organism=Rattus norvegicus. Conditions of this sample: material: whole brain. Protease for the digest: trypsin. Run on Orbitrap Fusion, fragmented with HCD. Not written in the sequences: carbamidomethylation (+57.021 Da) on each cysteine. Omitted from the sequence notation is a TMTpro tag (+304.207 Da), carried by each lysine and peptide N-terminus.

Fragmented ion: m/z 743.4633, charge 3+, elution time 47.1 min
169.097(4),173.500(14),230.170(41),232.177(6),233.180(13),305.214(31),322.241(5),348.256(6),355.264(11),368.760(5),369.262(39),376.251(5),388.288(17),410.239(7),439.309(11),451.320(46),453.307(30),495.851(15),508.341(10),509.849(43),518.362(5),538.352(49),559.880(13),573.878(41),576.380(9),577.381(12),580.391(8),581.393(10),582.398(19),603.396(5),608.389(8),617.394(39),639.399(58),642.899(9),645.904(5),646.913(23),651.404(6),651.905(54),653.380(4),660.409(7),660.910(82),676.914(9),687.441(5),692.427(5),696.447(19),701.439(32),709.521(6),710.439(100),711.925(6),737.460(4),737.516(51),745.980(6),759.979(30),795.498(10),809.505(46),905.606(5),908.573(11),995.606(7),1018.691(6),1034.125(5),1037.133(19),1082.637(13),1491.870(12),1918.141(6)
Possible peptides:
1. KPALQSSVVATSK (99%)
Chemical formula: C81[13C]21H177N19[15N]6O28 | Monoisotopic mass: 2227.3722 Da | Error: -1.8 ppm | Explained intensity: 70% | Backbone bonds with an ion: 11 of 12 | Organism: Rattus norvegicus | Observed mass: 2227.368 Da | Residues whose order the peaks leave open: P2-A3
Fragment annotation:
169.097(4) int. PA,173.500(14) ?,230.170(41) ?,232.177(6) ?,233.180(13) ?,305.214(31) whole tag,322.241(5) ?,348.256(6) ?,355.264(11) ?,368.760(5) ?,369.262(39) b1^2+,376.251(5) ?,388.288(17) ?,410.239(7) int. PALQ,439.309(11) ?,451.320(46) y1,453.307(30) b3^2+,495.851(15) ?,508.341(10) ?,509.849(43) b4^2+,518.362(5) ?,538.352(49) y2,559.880(13) ?,573.878(41) b5^2+,576.380(9) ?,577.381(12) ?,580.391(8) ?,581.393(10) ?,582.398(19) ?,603.396(5) ?,608.389(8) b6-H2O^2+,617.394(39) b6^2+,639.399(58) y3,642.899(9) ?,645.904(5) ?,646.913(23) ?,651.404(6) ?,651.905(54) b7-H2O^2+,653.380(4) ?,660.409(7) ?,660.910(82) b7^2+,676.914(9) ?,687.441(5) ?,692.427(5) y4-H2O,696.447(19) ?,701.439(32) b8-H2O^2+,709.521(6) a1,710.439(100) y4,711.925(6) ?,737.460(4) parent-H2O^3+,737.516(51) b1,745.980(6) ?,759.979(30) b9^2+,795.498(10) b10^2+,809.505(46) y5,905.606(5) b3,908.573(11) y6,995.606(7) y7,1018.691(6) b4,1034.125(5) ?,1037.133(19) ?,1082.637(13) y8,1491.870(12) y12,1918.141(6) ?